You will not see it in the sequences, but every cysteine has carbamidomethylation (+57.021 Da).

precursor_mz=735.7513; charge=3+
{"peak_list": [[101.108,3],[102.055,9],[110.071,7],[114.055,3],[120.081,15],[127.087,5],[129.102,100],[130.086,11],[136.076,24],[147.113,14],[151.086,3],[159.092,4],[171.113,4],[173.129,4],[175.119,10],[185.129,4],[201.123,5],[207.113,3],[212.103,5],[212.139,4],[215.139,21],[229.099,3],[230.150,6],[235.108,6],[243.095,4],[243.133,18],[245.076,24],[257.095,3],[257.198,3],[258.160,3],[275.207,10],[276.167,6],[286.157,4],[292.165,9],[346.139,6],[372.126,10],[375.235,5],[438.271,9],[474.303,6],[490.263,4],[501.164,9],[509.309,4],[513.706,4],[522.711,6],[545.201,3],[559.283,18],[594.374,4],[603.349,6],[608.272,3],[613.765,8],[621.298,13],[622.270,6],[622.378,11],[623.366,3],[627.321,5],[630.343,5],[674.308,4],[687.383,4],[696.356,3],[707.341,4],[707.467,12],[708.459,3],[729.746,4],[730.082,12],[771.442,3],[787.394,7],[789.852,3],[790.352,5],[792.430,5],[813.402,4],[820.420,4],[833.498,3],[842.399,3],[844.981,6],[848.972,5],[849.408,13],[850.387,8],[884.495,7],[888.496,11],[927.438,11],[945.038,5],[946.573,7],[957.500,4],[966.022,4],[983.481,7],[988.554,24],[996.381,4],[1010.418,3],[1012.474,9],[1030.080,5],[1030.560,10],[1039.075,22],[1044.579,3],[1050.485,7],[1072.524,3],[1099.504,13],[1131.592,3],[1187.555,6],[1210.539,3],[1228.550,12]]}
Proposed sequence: KTSLSFLNRPDLPNLAYKK [0.99]
Elemental formula: C101H165N27O28
Calculated monoisotopic mass: 2204.2317 Da
Precursor mass error: +0.2 ppm
Backbone bonds with an ion: 13 of 18
Protein: Palmitoyl-protein thioesterase ABHD10, mitochondrial (ABHD10, Q9NUJ1)
Location: 52-70
Organism: Homo sapiens
Observed mass: 2204.232 Da
Order taken from the database: L7-D11, P13-N14
What each peak is: a1 at 101.11, immonium F at 120.08, y1-H2O at 129.10, y1-NH3 at 130.09, immonium Y at 136.08, y1 at 147.11, b3^2 at 159.09, b2-H2O at 212.14, b2 at 230.15, y2-H2O at 257.20, y2 at 275.21, y3 at 438.27, y4 at 509.31, b11^2 at 630.34, int. PNLAYK at 687.38, precursor-H2O^3 at 729.75, precursor-NH3^3 at 730.08, y13^2 at 771.44, b14^2 at 792.43, y7 at 833.50, y14^2 at 844.98, b15^2 at 848.97, b16^2 at 884.50, y15^2 at 888.50, y16^2 at 945.04, y8 at 946.57, b17-NH3^2 at 957.50, b17^2 at 966.02, y17^2 at 988.55, b18^2 at 1030.08, b9-NH3 at 1030.56, y18^2 at 1039.08, y9-NH3 at 1044.58

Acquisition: Source organism: Homo sapiens. Ion dissociation was performed by HCD.